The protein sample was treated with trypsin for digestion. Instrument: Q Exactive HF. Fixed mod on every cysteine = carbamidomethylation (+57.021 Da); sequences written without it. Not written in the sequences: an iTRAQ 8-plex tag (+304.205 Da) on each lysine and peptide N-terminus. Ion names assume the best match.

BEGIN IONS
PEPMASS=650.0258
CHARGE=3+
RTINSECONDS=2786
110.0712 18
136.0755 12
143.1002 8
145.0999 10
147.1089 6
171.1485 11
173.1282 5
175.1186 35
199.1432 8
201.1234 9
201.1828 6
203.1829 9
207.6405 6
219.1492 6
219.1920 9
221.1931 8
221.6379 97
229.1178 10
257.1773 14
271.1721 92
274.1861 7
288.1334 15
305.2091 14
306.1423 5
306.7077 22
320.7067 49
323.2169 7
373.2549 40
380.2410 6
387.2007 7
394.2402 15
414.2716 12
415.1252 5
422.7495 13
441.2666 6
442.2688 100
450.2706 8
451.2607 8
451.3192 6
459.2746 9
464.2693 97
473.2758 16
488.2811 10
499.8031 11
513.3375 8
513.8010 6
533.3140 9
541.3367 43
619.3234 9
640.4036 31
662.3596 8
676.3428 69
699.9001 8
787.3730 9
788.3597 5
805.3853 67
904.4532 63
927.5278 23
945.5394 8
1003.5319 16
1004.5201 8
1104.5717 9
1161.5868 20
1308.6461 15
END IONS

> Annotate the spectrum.
- 175.1186: y1
- 274.1861: y2
- 373.2549: y3
- 488.2811: y4
- 619.3234: y5
- 676.3428: y6
- 805.3853: y7
- 904.4532: y8
- 1003.5319: y9
- 1104.5717: y10
- 1161.5868: y11
- 1308.6461: y12
- 442.2688: b1
- 221.6379: b1(2+)
- 541.3367: b2
- 271.1721: b2(2+)
- 640.4036: b3
- 320.7067: b3(2+)
- 394.2402: b4(2+)
- 422.7495: b5(2+)
- 945.5394: b6
- 473.2758: b6(2+)
- 787.3730: y7-H2O
- 788.3597: y7-NH3
- 927.5278: b6-H2O
- 464.2693: b6-H2O(2+)
- 513.8010: b7-H2O(2+)
- 414.2716: a1
- 513.3375: a2
- 171.1485: internal-VV-CO
- 173.1282: internal-TV-CO
- 199.1432: internal-VV
- 201.1234: internal-TV
- 229.1178: internal-VE
- 288.1334: internal-FGT-H2O
- 306.1423: internal-FGT
- 110.0712: imm H
- 305.2091: cleaved tag

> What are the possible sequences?
HVVFGTVVEGMDVVR
Probability: 99%